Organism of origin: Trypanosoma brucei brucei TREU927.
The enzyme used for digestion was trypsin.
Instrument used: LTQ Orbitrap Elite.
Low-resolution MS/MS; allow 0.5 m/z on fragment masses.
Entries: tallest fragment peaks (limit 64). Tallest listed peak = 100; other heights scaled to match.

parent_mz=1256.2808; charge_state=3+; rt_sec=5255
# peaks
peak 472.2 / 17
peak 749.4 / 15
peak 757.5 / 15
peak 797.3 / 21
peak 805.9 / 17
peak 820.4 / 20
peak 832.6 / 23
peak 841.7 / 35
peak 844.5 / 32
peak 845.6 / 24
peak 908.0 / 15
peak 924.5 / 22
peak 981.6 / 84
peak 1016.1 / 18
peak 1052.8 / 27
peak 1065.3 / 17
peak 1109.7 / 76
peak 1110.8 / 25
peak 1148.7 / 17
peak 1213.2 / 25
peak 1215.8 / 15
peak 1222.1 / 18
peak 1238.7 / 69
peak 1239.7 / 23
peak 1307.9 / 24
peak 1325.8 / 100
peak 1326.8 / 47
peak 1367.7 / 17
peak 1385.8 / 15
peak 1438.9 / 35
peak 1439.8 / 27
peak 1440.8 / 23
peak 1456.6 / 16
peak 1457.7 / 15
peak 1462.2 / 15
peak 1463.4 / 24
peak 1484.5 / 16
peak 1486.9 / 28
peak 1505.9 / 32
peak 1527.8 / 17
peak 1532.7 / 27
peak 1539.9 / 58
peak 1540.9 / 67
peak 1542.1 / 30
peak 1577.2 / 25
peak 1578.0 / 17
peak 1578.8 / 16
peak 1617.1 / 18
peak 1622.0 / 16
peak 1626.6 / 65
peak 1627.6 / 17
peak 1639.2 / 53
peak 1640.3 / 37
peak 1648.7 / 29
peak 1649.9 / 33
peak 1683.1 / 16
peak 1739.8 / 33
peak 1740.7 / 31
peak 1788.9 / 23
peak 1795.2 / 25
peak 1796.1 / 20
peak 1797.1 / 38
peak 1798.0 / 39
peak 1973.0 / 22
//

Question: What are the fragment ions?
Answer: 472.2 is b4; 757.5 is y7; 844.5 is y8; 924.5 is b8; 981.6 is y9; 1052.8 is y10; 1065.3 is b20^2+; 1109.7 is y11; 1110.8 is y11 M+1; 1238.7 is y12; 1239.7 is y12 M+1; 1325.8 is y13; 1326.8 is y13 M+1; 1367.7 is b12-H2O; 1385.8 is b12; 1438.9 is y14; 1439.8 is y14 M+1; 1456.6 is b13; 1457.7 is b13 M+1; 1462.2 is b28^2+; 1486.9 is y29^2+; 1505.9 is b29^2+; 1527.8 is b14; 1539.9 is y15; 1577.2 is b31^2+; 1622.0 is y16-NH3; 1626.6 is b32^2+; 1639.2 is y16; 1640.3 is y16 M+1; 1648.7 is y32^2+; 1683.1 is b33^2+; 1739.8 is b34^2+; 1795.2 is y18; 1796.1 is y18 M+1; 1797.1 is b35^2+; 1973.0 is b18

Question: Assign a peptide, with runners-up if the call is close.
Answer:
1. ERGEPPEEVC(cam)MAAATALC(cam)GVVTLSEGAHSAAVLLDR (secure, 99%)

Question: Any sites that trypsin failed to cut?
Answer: After R2; 1 in total.

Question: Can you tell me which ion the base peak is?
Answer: m/z 1325.8 is due to y13, that is, the last 13 residues (SEGAHSAAVLLDR), charge 1+.

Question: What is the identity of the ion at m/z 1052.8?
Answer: mz=1052.8; ion=y10; description=the last 10 residues (AHSAAVLLDR), charge 1+